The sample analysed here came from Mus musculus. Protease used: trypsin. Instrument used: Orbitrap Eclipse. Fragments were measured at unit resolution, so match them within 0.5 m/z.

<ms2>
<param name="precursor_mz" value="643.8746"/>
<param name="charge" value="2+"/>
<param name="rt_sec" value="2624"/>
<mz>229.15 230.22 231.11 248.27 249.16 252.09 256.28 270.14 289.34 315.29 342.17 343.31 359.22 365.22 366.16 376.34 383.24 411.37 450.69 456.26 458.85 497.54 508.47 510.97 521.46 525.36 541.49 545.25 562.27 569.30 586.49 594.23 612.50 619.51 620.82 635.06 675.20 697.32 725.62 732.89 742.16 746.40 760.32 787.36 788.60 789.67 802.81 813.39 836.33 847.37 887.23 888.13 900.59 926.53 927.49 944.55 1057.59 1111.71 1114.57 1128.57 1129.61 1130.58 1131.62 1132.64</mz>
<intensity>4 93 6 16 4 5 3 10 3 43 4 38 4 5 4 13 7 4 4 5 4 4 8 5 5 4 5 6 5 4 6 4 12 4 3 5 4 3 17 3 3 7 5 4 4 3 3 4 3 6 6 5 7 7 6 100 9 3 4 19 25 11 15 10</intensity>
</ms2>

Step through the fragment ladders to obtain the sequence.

With m/z 643.8746 and charge 2+, the precursor has a neutral mass of 1285.735 Da.

Reading from the C-terminal end, the y series starts at water plus a proton (19.018):
y(n) 289.34: +270.32 = a mass that would fit N + R
y(n) 376.34: +87.00 = S
y(n) 562.27: +185.93 = W
y(n) 746.40: +184.13 = a mass that would fit A + L/I, or P + S
y(n) 847.37: +100.97 = T
y(n) 944.55: +97.18 = P
Mass difference, last y ion to MH+: 342.19 = L/I with the terminal +229.16

b series from the N-terminal end, starting value H+ (1.007):
b1 343.31: +342.30 = L/I with the terminal +229.16
b3 541.49: +198.18 = a mass that would fit P + T, or V + V
b4 612.50: +71.01 = A
b5 725.62: +113.12 = L/I

Partial sequence: (+229.16)-LPTALWS[270.32]. L stands for leucine or isoleucine, which have the same mass.

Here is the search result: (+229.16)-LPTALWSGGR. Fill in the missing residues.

270.32 Da is GGR, whose residues add up to 270.144.
Whole peptide: calculated 1285.735 Da, measured 1285.735.

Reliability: 99%
Peak assignments:
* 289.34 = y3
* 376.34 = y4
* 562.27 = y5
* 746.40 = y7
* 847.37 = y8
* 944.55 = y9
* 343.31 = b1
* 541.49 = b3
* 612.50 = b4
* 725.62 = b5
* 359.22 = y4-17
* 545.25 = y5-17
* 926.53 = y9-18
* 315.29 = a1